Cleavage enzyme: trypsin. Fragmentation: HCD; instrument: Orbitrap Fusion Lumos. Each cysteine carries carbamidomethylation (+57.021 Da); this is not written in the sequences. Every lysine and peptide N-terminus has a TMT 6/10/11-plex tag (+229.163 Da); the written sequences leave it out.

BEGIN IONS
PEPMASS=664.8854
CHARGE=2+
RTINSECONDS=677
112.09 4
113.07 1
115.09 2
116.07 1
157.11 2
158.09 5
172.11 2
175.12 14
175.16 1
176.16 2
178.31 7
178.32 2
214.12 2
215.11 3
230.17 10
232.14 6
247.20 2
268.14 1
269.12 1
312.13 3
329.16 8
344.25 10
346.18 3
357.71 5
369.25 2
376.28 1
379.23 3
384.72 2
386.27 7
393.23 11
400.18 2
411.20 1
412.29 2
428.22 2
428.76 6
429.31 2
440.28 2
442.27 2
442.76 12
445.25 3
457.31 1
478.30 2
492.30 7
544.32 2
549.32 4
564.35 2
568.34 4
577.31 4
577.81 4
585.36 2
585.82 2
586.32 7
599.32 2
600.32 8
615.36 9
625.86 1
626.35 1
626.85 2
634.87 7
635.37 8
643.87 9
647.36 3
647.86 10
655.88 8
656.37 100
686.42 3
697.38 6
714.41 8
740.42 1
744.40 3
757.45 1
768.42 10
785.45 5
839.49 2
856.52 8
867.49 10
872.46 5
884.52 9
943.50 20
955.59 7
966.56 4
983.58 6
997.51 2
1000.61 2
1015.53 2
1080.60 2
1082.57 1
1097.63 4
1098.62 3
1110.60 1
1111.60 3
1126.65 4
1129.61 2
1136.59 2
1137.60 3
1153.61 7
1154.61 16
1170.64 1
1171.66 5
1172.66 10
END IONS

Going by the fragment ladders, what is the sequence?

The neutral mass is 1327.756 Da for the 2+ precursor at m/z 664.8854.

y-ion ladder, read starting at the C-terminus, from H2O plus a proton (19.018):
y1 175.12: +156.10 = R
y2 232.14: +57.02 = G
y3 346.18: +114.04 = N
y4 445.25: +99.07 = V
y5 544.32: +99.07 = V
y6 615.36: +71.04 = A
y7 744.40: +129.04 = E
y8 872.46: +128.06 = Q
y9 943.50: +71.04 = A
From the final y ion to the whole peptide (MH+): 385.26 = R with the terminal +229.16

The b ions, taken from the N-terminus, build up from a proton (1.007):
b1 386.27: +385.26 = R with the terminal +229.16
b2 457.31: +71.04 = A
b3 585.36: +128.05 = Q
b4 714.41: +129.05 = E
b5 785.45: +71.04 = A
b6 884.52: +99.07 = V
b7 983.58: +99.06 = V
b8 1097.63: +114.05 = N
Spacing between the final b ion and MH+ minus water: 213.12 = maybe G + R, or N + V; order not shown

Result: RAQEAVVNGR, 1327.752 Da (calculated).

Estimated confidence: 0.99
Explained peaks: imm R-NH3 at 112.09 | y(1)-H2O at 157.11 | y(1)-NH3 at 158.09 | y(1) at 175.12 | int(VN) at 214.12 | y(2)-NH3 at 215.11 | whole tag at 230.17 | y(2) at 232.14 | y(3)-NH3 at 329.16 | y(3) at 346.18 | b(5)-NH3 2+ at 384.72 | b(1) at 386.27 | b(5) 2+ at 393.23 | int(AQEA) at 400.18 | y(4)-NH3 at 428.22 | a(2) at 429.31 | b(2)-NH3 at 440.28 | b(6) 2+ at 442.76 | y(4) at 445.25 | b(2) at 457.31 | b(7) 2+ at 492.30 | y(5) at 544.32 | b(8) 2+ at 549.32 | b(3)-NH3 at 568.34 | b(3) at 585.36 | y(6) at 615.36 | parent-H2O 2+ at 655.88 | parent-NH3 2+ at 656.37 | a(4) at 686.42 | b(4)-NH3 at 697.38 | b(4) at 714.41 | y(7) at 744.40 | a(5) at 757.45 | b(5)-NH3 at 768.42 | b(5) at 785.45 | a(6) at 856.52 | b(6)-NH3 at 867.49 | y(8) at 872.46 | b(6) at 884.52 | y(9) at 943.50 | a(7) at 955.59 | b(7)-NH3 at 966.56 | b(7) at 983.58 | b(8)-NH3 at 1080.60 | b(8) at 1097.63